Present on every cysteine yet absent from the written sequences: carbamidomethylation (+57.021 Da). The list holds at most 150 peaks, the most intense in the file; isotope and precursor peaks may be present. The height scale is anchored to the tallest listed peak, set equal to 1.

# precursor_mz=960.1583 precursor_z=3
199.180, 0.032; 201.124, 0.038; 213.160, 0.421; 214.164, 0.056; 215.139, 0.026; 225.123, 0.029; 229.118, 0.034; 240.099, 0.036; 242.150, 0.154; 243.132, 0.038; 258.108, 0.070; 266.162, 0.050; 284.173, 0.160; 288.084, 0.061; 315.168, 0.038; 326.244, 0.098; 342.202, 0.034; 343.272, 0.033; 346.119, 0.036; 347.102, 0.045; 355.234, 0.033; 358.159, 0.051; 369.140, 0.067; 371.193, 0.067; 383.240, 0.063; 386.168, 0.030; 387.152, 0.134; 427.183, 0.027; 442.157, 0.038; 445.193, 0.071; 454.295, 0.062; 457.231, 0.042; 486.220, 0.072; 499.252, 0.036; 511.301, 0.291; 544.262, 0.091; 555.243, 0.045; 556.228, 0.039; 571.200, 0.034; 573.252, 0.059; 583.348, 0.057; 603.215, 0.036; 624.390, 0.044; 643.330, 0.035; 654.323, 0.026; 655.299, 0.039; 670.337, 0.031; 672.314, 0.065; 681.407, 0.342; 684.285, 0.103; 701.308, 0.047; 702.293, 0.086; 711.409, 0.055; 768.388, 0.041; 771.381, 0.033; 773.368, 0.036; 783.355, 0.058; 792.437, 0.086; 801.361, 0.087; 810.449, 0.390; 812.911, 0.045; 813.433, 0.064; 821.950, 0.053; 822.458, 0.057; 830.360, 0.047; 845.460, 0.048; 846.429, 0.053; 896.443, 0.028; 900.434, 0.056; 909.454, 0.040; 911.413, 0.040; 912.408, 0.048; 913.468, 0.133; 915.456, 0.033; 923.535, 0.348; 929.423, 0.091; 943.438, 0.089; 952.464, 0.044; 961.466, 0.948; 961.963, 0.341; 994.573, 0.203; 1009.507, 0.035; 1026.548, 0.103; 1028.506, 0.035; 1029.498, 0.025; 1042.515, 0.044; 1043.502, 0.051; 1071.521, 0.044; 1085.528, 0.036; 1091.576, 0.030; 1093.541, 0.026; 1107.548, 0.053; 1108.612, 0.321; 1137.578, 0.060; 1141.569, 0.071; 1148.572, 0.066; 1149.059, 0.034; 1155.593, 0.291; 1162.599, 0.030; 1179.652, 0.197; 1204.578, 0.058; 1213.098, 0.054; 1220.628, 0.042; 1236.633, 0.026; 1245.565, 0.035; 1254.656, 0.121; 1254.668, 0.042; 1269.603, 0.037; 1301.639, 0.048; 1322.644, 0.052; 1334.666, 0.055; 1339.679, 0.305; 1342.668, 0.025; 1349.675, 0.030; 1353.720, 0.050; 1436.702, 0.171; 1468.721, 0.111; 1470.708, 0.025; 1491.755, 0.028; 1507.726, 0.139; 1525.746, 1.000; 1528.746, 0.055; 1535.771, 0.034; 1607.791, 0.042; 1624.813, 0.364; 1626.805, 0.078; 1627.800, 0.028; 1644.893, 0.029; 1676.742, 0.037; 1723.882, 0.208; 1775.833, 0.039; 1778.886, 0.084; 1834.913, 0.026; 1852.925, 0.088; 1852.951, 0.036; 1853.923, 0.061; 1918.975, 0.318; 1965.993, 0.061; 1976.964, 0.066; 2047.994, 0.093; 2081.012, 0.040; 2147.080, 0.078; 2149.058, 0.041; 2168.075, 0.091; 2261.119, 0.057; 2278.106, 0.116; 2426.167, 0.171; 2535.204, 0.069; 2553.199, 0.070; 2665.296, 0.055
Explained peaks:
- 284.173: y2+ +HK
- 383.240: y3+ +V
- 511.301: y5+ +GA
- 624.390: y6+ +I
- 681.407: y7+ +G
- 810.449: y8+ +E
- 923.535: y9+ +I
- 994.573: y10+ +A
- 1108.612: y11+ +N
- 1179.652: y12+ +A
- 1339.679: y13+ +C
- 670.337: y13++
- 1468.721: y14+ +E
- 1525.746: y15+ +G
- 1624.813: y16+ +V
- 812.911: y16++
- 1723.882: y17+ +V
- 1852.925: y18+ +E
- 1965.993: y19+ +I
- 2081.012: y20+ +D
- 2168.075: y21+ +S
- 1148.572: y22++ +Q
- 1213.098: y23++ +E
- 213.160: b2+ +VL
- 326.244: b3+ +L
- 583.348: b5+ +QE
- 711.409: b6+ +Q
- 913.468: b8+ +SD
- 1026.548: b9+ +I
- 1155.593: b10+ +E
- 1254.656: b11+ +V
- 1353.720: b12+ +V
- 266.162: y2-H2O+
- 792.437: y8-H2O+
- 1091.576: y11-NH3+
- 1322.644: y13-NH3+
- 1507.726: y15-H2O+
- 1607.791: y16-NH3+
- 1834.913: y18-H2O+
- 2278.106: y22-H2O+
- 1204.578: y23-NH3++
- 2535.204: y24-H2O+
- 896.443: b8-NH3+
- 1137.578: b10-H2O+
- 201.124: internal-DI-CO
- 215.139: internal-IE-CO
- 225.123: internal-IE-H2O
- 229.118: internal-DI
- 240.099: internal-QE-H2O
- 242.150: internal-LQ
- 243.132: internal-IE
- 258.108: internal-QE
- 342.202: internal-IEV
- 346.119: internal-CAN
- 347.102: internal-GEC
- 355.234: internal-LLQ
- 358.159: internal-DIE
- 371.193: internal-LQE
- 386.168: internal-QEQ
- 445.193: internal-SDIE
- 457.231: internal-DIEV
- 499.252: internal-LQEQ
- 214.164: b2+ isotope
- 1853.923: y18+ isotope
Proposed peptide: VLLQEQSDIEVVGECANAIEGIGAVHK, probability 99%
Modified residues: only the fixed ones | Share of listed intensity explained: 57% | Protein's organism: Enterobacter cloacae | Order taken from the database: V1-L2, G23-A24, H26-K27

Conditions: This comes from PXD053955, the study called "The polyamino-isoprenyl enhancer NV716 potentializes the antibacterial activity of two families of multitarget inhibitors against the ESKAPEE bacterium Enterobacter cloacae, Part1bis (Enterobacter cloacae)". Sample from Enterobacter cloacae. Enzymatic digestion was performed using trypsin. Measurements were performed with Q Exactive Plus as the instrument. The peak lists were processed by MaxQuant, which moves fragments of known charge to their 1+ m/z.